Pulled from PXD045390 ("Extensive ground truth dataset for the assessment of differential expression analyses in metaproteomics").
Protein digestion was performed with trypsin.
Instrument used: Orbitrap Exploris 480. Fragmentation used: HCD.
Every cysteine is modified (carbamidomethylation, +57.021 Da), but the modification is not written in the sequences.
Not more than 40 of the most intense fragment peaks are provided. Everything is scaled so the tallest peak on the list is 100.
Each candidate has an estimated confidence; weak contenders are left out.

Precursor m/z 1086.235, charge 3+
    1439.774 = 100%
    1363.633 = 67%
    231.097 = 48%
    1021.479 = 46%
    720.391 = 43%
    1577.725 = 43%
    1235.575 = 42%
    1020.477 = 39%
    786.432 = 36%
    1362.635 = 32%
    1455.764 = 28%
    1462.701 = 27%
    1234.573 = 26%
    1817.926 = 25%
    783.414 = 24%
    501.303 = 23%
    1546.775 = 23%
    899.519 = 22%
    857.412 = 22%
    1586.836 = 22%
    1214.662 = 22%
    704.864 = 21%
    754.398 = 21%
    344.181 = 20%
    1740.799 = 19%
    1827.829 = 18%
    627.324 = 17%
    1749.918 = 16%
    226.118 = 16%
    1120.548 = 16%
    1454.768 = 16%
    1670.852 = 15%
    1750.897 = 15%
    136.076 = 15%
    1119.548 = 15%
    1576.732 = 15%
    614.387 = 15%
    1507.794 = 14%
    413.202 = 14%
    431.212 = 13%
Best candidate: VVHVGYQPATVEQVYFPQSEVIGDIGPSLK (confidence 0.90)
PTMs: none
Theoretical neutral mass: 3255.6816 Da
Backbone bonds with an ion: 10 of 29
Precursor neutral mass: 3255.683 Da
Matched peaks:
y14	1439.77
y14(2+)	720.39
y8	786.43
b16	1817.93
b7	783.41
y5	501.30
b29-H2O(2+)	1546.78
y9	899.52
y15	1586.84
y12	1214.66
b13(2+)	704.86
b14(2+)	754.40
y16	1749.92
int(QP)	226.12
b15	1670.85
imm(Y)	136.08
y6	614.39
b14	1507.79
Probably mixed in: TELSYDVQDVYTEYAFAR (2+), giving b2 231.10, b3 344.18, b4 431.21, y5 627.32, y7 857.41, y8 1020.48, y9 1119.55, y10 1234.57, y11 1362.64, y13 1576.73